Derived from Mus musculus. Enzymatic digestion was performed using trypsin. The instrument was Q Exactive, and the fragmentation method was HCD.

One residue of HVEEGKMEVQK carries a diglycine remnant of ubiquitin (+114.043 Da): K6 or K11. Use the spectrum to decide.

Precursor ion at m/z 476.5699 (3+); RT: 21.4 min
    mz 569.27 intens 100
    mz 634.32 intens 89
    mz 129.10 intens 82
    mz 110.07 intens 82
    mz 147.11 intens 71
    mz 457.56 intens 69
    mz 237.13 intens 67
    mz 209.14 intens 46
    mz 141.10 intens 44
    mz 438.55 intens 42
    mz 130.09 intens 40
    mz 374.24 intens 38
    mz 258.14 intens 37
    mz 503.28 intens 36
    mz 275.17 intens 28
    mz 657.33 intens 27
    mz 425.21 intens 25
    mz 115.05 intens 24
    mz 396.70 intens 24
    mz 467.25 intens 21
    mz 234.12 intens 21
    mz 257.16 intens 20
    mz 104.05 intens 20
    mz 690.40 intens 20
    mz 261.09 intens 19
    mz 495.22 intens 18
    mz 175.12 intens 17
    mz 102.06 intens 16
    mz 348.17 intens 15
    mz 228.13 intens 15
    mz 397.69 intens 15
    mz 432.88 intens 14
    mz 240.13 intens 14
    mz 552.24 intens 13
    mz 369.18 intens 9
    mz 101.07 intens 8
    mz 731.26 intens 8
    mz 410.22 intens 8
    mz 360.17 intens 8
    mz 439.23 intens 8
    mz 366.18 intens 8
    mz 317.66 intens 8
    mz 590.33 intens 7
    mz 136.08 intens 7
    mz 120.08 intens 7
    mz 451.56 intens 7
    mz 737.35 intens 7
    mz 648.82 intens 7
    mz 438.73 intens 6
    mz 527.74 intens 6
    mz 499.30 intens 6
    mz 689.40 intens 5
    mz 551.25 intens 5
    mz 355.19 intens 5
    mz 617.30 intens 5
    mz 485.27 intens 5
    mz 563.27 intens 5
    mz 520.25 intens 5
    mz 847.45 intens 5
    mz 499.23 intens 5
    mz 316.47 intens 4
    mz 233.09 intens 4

The site turns out to be K6: HVEEGK(+114.04)MEVQK. K6, not K11, is consistent with y(1)+ at 147.11, y(3)+ at 374.24 and y(5)+ at 634.32.

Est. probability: 99%
Assignments:
immonium Q 101.07
immonium E 102.06
immonium M 104.05
immonium H 110.07
y(1)-H2O+ 129.10
y(1)-NH3+ 130.09
y(1)+ 147.11
a(2)+ 209.14
internal VQ 228.13
internal ME-CO 233.09
b(2)+ 237.13
y(2)-H2O+ 257.16
y(2)-NH3+ 258.14
internal ME 261.09
y(2)+ 275.17
y(5)++ 317.66
b(3)-H2O+ 348.17
b(3)+ 366.18
y(3)+ 374.24
b(6)++ 397.69
y(6)++ 438.73
y(4)-H2O+ 485.27
b(4)+ 495.22
y(4)+ 503.28
b(8)++ 527.74
b(5)+ 552.24
y(5)-NH3+ 617.30
y(5)+ 634.32